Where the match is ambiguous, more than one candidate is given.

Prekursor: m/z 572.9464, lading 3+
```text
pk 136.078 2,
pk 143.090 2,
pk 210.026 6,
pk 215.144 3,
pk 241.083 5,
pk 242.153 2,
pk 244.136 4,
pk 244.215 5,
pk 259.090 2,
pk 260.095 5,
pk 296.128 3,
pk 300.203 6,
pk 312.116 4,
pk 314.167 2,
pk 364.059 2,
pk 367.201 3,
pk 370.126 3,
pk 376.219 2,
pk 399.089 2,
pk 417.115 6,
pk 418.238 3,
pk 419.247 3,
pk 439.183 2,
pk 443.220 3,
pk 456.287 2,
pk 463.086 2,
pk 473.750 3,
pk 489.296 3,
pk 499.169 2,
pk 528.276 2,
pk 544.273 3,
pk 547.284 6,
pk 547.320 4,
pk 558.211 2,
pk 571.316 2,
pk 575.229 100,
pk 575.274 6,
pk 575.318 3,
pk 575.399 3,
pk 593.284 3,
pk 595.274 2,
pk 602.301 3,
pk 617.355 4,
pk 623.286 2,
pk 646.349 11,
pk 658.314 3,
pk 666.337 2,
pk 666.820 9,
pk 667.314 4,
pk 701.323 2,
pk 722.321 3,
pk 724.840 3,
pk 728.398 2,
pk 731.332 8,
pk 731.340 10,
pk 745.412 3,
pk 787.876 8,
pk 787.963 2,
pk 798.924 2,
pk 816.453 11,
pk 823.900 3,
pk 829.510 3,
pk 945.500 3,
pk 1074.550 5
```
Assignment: AALEEEEEAVVEKDR [near certain]
Formula: C71H117N19O30
Calculated mass: 1715.8214 Da
Precursor mass error: -2.3 ppm
Matched intensity: 25%
Bond coverage: 11 of 14
Residues the ladder does not order: K13-R15
Fragment assignments: 646.349 -> y(5), 816.453 -> y(7), 731.340 -> y(12)^2+, 666.820 -> y(11)^2+, 787.876 -> y(13)^2+, 547.284 -> y(4), 1074.550 -> y(9), 367.201 -> b(4)-H2O, 593.284 -> y(10)-H2O^2+, 658.314 -> y(11)-NH3^2+, 722.321 -> y(12)-H2O^2+, 745.412 -> y(6), 602.301 -> y(10)^2+, 945.500 -> y(8), 418.238 -> y(3), 728.398 -> y(6)-NH3

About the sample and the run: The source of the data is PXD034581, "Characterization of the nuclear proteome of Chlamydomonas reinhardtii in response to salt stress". Derived from Chlamydomonas reinhardtii. Experimental condition: strain: CC-503 cw92 mt+; material: cells; extract: nuclear proteins; medium: TAP medium; time: 24 h. The proteins had been digested by trypsin. Instrument = maXis.